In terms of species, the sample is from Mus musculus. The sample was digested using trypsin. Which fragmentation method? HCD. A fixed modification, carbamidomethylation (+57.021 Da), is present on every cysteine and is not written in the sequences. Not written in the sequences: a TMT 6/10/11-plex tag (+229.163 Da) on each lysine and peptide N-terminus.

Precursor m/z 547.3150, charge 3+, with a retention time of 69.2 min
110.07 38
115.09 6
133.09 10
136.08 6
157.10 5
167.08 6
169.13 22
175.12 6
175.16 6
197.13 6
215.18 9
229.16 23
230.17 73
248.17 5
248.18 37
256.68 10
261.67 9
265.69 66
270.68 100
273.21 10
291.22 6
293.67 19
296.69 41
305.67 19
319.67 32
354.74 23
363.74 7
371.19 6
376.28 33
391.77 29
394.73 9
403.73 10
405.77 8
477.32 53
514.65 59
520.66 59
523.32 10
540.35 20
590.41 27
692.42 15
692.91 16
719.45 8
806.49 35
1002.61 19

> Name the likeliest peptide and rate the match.
* ART[+79.9663]PVSELTK | 99%

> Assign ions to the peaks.
y1 (376.28); y2 (477.32); y3 (590.41); y4 (719.45); y5 (806.49); y7 (1002.61); b2(2+) (229.16); b3(2+) (319.67); b3-H3PO4 (540.35); b3-H3PO4(2+) (270.68); a1 (273.21); p-H3PO4(3+) (514.65); PV-CO internal (169.13); PV internal (197.13); cleaved tag (230.17)